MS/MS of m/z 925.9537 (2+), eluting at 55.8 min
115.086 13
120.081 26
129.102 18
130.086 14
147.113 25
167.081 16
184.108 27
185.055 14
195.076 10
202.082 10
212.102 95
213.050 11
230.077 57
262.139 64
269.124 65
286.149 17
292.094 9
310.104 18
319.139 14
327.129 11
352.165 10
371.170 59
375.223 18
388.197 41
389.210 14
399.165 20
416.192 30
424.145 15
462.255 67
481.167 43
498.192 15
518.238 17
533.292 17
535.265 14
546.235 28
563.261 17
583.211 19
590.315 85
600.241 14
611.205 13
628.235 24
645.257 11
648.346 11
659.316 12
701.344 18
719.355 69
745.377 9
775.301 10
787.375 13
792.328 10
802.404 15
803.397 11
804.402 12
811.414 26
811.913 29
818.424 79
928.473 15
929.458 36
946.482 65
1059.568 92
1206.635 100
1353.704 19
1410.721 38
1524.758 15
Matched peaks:
- 120.081: immonium F
- 129.102: y1-H2O
- 130.086: y1-NH3
- 147.113: y1
- 184.108: int(NP-CO)
- 202.082: a2
- 212.102: int(NP)
- 213.050: b2-NH3
- 230.077: b2
- 262.139: y2
- 269.124: int(PNG)
- 310.104: b3-NH3
- 319.139: int(NGF)
- 327.129: b3
- 352.165: int(GFF)
- 375.223: y3
- 416.192: int(PNGF)
- 424.145: b4-NH3
- 462.255: y4
- 481.167: b5-NH3
- 498.192: b5
- 533.292: y5
- 563.261: int(PNGFF)
- 590.315: y6
- 628.235: b6-NH3
- 645.257: b6
- 701.344: y7-H2O
- 719.355: y7
- 775.301: b7-NH3
- 792.328: b7
- 802.404: y15-H2O++
- 811.414: y15++
- 811.913: y15++ isotope
- 818.424: y8
- 928.473: y9-H2O
- 929.458: y9-NH3
- 946.482: y9
- 1059.568: y10
- 1206.635: y11
- 1353.704: y12
- 1410.721: y13
- 1524.758: y14
Top hit: DNPNGFFLQVEGASIDK
Conf.: 99%
Runners-up: none
Modifications: none | Molecular formula: C82H123N21O28 | Mass error: +4.4 ppm | Backbone bonds with an ion: 15 of 16 | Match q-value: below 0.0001

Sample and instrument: The proteins were cleaved with trypsin. Spectra were acquired by HCD fragmentation; the instrument was Q Exactive.